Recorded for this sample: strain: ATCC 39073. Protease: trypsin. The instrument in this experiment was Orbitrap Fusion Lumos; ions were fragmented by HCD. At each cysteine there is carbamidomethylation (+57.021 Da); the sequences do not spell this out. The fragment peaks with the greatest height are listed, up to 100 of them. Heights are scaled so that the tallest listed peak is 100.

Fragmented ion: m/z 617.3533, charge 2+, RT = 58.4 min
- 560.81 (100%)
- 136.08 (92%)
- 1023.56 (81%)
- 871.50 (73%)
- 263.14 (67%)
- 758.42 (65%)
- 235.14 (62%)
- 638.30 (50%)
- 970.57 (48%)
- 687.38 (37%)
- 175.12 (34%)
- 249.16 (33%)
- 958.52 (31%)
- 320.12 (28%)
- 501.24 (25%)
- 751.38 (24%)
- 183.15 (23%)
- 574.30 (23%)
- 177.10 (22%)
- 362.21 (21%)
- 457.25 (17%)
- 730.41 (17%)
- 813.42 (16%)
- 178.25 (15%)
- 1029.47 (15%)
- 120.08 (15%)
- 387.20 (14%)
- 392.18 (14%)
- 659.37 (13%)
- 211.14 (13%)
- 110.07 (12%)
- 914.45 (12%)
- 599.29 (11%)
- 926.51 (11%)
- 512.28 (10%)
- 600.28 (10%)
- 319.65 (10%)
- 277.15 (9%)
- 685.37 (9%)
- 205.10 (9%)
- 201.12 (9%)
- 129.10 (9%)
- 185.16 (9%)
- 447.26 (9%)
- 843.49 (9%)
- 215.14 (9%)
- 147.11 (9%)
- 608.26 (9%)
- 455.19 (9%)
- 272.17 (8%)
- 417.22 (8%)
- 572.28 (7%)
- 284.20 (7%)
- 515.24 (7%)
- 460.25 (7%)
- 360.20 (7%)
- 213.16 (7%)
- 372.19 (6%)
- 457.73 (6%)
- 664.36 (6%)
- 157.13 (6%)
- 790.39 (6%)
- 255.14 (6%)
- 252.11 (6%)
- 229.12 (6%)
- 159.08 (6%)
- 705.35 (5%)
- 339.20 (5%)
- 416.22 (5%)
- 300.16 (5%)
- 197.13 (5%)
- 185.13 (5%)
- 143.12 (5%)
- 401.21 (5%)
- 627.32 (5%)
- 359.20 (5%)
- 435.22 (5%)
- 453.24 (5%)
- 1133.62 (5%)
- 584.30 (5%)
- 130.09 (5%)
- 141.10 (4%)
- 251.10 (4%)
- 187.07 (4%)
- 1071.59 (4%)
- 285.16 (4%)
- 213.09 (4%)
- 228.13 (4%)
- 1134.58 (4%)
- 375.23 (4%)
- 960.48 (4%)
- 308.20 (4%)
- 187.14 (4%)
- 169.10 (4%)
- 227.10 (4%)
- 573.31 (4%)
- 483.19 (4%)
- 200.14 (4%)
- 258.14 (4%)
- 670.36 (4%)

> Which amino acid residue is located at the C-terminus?
Arginine, i.e. R.

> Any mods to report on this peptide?
No.

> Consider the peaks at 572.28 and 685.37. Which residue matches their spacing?
Observed difference: 113.09. Matching residue: leucine or isoleucine (L/I). Residue mass: 113.08.

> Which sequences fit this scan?
#1 LPPLQLDAGPGR | confident

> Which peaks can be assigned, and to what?
175.12: y1; 183.15: a2; 211.14: b2; 300.16: internal LDA; 308.20: b3; 339.20: internal PLQ; 457.25: y5; 512.28: y10++; 560.81: y11++; 572.28: y6; 685.37: y7; 813.42: y8; 926.51: y9; 1023.56: y10
Another precursor seems to contribute: VYVLAINTSPR/2 at m/z 616.85, with 263.14: b2; 272.17: y2; 359.20: y3; 362.21: b3; 460.25: y4; 574.30: y5; 687.38: y6; 758.42: y7; 871.50: y8; 970.57: y9